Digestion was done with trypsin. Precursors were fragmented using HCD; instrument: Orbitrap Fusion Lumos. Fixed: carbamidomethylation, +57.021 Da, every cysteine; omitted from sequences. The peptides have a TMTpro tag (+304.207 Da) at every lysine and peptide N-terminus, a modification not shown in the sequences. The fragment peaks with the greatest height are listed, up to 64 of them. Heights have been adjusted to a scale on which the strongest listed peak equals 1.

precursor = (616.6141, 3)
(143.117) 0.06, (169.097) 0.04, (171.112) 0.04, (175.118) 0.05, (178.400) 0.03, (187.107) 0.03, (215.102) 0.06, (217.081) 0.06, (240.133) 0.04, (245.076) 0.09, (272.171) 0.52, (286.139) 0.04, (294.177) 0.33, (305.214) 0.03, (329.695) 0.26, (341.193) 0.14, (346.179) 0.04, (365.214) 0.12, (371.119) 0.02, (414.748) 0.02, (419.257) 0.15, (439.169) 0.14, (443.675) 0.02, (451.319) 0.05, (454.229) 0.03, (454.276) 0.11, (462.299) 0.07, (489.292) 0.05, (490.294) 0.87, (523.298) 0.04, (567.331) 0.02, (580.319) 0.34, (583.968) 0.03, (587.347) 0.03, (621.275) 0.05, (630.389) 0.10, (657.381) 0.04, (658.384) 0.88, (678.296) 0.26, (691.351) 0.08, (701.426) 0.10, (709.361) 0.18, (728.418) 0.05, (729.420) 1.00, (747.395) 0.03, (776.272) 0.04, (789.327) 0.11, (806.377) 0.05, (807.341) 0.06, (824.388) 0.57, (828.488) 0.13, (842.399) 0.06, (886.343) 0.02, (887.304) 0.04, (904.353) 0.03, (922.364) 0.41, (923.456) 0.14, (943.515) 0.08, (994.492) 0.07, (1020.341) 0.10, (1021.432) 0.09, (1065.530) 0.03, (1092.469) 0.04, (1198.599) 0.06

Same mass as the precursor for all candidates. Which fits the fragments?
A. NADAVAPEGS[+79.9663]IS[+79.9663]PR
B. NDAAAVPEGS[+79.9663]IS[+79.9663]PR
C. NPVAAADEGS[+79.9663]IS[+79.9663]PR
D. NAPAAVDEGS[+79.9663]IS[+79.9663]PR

Best fit: D

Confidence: 99%
Explained peaks: 143.117 int AV-CO | 169.097 int AP | 171.112 int AV | 175.118 y1 | 187.107 int VD-CO | 215.102 int VD | 217.081 int DE-CO | 240.133 int APA | 245.076 int DE | 272.171 y2 | 286.139 int AVD | 305.214 intact tag | 341.193 y3-H3PO4 | 419.257 b1 | 439.169 y3 | 454.229 int PAAVD | 454.276 y4-H3PO4 | 462.299 a2 | 490.294 b2 | 587.347 b3 | 621.275 y5-H3PO4 | 630.389 a4 | 658.384 b4 | 678.296 y6-H3PO4 | 701.426 a5 | 729.420 b5 | 776.272 y6 | 807.341 y7-H3PO4 | 828.488 b6 | 887.304 y7-H2O | 922.364 y8-H3PO4 | 943.515 b7 | 1020.341 y8 | 1021.432 y9-H3PO4 | 1092.469 y10-H3PO4 | 1198.599 b10-H3PO4